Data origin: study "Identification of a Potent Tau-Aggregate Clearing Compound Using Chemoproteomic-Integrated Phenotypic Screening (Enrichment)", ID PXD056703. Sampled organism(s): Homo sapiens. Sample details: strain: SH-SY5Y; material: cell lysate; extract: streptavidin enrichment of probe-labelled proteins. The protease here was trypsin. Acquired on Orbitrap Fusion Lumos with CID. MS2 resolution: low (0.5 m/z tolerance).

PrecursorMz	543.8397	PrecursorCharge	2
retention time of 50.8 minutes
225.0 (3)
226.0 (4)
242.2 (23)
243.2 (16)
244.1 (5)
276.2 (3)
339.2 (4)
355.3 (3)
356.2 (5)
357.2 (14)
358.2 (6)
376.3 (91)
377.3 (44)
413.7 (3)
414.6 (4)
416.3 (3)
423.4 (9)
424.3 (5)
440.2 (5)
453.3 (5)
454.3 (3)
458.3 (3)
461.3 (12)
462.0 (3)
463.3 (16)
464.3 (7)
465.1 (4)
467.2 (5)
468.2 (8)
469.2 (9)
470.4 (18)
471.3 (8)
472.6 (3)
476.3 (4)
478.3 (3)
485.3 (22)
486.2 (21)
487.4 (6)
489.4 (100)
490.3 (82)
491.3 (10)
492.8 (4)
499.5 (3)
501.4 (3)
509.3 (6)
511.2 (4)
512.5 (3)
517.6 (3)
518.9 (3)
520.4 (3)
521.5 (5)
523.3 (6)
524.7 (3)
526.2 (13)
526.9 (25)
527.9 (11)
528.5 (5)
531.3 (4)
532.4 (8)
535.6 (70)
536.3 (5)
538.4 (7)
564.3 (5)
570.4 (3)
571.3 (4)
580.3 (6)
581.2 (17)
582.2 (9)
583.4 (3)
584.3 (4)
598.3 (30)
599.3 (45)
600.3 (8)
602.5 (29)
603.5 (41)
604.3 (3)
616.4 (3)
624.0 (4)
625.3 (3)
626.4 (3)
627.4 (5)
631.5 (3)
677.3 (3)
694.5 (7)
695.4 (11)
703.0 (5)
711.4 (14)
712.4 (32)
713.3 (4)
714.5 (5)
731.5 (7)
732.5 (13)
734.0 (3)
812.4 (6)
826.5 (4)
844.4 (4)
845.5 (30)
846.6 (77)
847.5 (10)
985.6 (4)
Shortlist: {"LQNEILK[TMT6plex]": "99%"}
Theoretical neutral mass: 1085.6647 Da | Error: +0.1 ppm | Explained intensity: 32% | Bonds covered: 5 of 6 | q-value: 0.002 | Protein's organism: Homo sapiens | Precursor neutral mass: 1085.665 Da | Order not shown by the fragments: L1-Q2
Peak labels: [(376.3, "y1"), (489.4, "y2"), (602.5, "y3"), (731.5, "y4"), (845.5, "y5"), (423.4, "y5^2"), (242.2, "b2"), (356.2, "b3"), (485.3, "b4"), (598.3, "b5"), (711.4, "b6"), (714.5, "y4-NH3"), (339.2, "b3-NH3"), (468.2, "b4-NH3"), (580.3, "b5-H2O"), (581.2, "b5-NH3"), (694.5, "b6-NH3")]